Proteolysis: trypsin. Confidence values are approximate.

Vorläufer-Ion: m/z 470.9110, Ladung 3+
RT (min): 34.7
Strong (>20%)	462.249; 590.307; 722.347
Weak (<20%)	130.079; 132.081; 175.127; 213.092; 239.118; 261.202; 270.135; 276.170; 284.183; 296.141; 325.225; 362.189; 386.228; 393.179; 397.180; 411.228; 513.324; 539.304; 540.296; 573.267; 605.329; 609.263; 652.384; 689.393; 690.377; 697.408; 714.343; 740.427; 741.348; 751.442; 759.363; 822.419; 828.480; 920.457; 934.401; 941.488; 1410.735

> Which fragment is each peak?
590.31 is y4, 722.35 is b7, 462.25 is y3, 397.18 is b4, 239.12 is b2, 573.27 is y4-NH3, 609.26 is b6, 296.14 is b3, 276.17 is y2

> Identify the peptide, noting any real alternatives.
THGTPDLVQWTR (prob. 90%)

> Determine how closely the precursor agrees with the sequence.
Theoretical m/z = 470.9090, thus error = +4.3 ppm.